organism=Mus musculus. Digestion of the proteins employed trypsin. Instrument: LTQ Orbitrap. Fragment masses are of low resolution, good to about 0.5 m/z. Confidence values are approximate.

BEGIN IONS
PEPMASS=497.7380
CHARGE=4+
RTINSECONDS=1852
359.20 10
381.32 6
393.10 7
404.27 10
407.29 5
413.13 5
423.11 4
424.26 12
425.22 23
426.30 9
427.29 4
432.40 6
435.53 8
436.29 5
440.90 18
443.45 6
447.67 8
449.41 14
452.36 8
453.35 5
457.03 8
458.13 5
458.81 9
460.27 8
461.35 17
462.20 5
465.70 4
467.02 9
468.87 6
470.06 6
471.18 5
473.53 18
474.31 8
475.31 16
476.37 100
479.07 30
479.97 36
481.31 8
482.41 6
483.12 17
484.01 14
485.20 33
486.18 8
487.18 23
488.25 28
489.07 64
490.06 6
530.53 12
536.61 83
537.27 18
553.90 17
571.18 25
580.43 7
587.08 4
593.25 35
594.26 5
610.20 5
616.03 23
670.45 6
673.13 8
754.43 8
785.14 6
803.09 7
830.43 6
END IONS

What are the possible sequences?
AASVAENC[+57.0215]INYQQGTPHK
Confidence: 98%
Alternatives: none

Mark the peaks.
381.32 is y3, 458.81 is b9^2+, 479.97 is y8^2+, 530.53 is y13^3+, 536.61 is y9^2+, 593.25 is y10^2+, 830.43 is y14^2+

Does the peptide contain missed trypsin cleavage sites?
No missed sites.

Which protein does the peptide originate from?
Latexin (Lxn, P70202), residues 13 to 30.